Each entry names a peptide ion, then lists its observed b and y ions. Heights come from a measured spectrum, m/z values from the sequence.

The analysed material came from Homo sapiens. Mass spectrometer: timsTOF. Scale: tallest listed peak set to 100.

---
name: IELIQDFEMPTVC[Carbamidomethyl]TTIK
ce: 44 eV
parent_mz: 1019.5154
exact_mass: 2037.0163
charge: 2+
peaks:
  919.492: 100  # y8
  622.323: 87  # y5
  243.134: 77  # b2
  597.361: 71  # b5
  462.292: 57  # y4
  1119.539: 57  # b9
  1050.532: 51  # y9
  356.218: 48  # b3
  469.302: 48  # b4
  988.499: 45  # b8
  1441.670: 45  # y12
  361.245: 39  # y3
  1326.643: 38  # y11
  859.456: 36  # b7
  721.391: 33  # y6
  1682.813: 31  # y14
  712.388: 29  # b6
  1569.729: 28  # y13
  822.439: 24  # y7
  1179.575: 23  # y10
  1576.739: 17  # b13

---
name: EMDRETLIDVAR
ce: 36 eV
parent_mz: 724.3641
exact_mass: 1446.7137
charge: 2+
peaks:
  787.467: 100  # y7
  1103.504: 46  # b9
  345.224: 40  # y3
  460.251: 32  # y4
  261.090: 27  # b2
  916.510: 27  # y8
  532.218: 24  # b4
  573.336: 24  # y5
  988.477: 22  # b8
  875.393: 18  # b7
  762.309: 16  # b6
  1202.572: 16  # b10
  1273.609: 16  # b11
  686.420: 13  # y6
  661.261: 10  # b5

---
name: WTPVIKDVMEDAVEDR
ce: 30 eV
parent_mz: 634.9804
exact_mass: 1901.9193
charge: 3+
peaks:
  808.403: 100  # y14++
  704.321: 67  # y6
  710.343: 51  # y12++
  964.404: 46  # y8
  288.134: 36  # b2
  858.927: 35  # y15++
  759.877: 33  # y13++
  417.185: 32  # y7++
  653.801: 29  # y11++
  589.294: 27  # y5
  939.530: 23  # b8
  482.706: 21  # y8++
  419.188: 21  # y3
  518.257: 17  # y4
  290.146: 17  # y2
  1178.499: 17  # y10
  833.364: 14  # y7
  1063.472: 13  # y9

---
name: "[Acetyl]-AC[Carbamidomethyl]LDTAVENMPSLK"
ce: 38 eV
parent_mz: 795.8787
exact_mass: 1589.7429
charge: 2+
peaks:
  502.197: 100  # b4
  818.408: 80  # y7
  988.513: 71  # y9
  1204.588: 55  # y11
  575.322: 51  # y5
  917.476: 45  # y8
  689.365: 42  # y6
  274.086: 41  # b2
  674.281: 38  # b6
  773.350: 38  # b7
  387.170: 33  # b3
  444.282: 30  # y4
  902.392: 28  # b8
  1089.561: 24  # y10
  1317.672: 20  # y12
  603.244: 19  # b5
  1147.476: 18  # b10
  260.197: 16  # y2
  1331.561: 14  # b12
  1016.435: 9  # b9

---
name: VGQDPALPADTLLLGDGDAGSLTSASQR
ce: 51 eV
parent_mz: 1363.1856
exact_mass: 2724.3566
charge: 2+
peaks:
  964.473: 100  # b10
  681.357: 65  # b7
  390.210: 63  # y3
  649.326: 42  # y6
  461.247: 42  # y4
  1149.549: 36  # y12
  977.501: 33  # y10
  1178.605: 32  # b12
  1264.576: 23  # y13
  849.442: 22  # y8

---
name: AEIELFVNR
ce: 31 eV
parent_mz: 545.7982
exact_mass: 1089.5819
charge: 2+
peaks:
  535.299: 100  # y4
  777.425: 89  # y6
  648.383: 78  # y5
  314.171: 58  # b3
  443.214: 41  # b4
  388.230: 37  # y3
  890.509: 36  # y7
  1019.552: 26  # y8
  201.087: 25  # b2
  289.162: 23  # y2

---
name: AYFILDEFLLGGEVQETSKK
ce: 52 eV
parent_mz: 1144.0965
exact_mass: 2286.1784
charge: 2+
peaks:
  362.240: 100  # y3
  608.344: 100  # b5
  463.287: 96  # y4
  382.176: 82  # b3
  852.414: 61  # b7
  1005.521: 58  # y9
  1225.650: 54  # b10
  948.500: 45  # y8
  1288.711: 45  # y12
  495.260: 42  # b4
  1175.627: 41  # y11
  1062.543: 40  # y10
  720.389: 39  # y6
  1112.566: 32  # b9
  1468.736: 31  # b13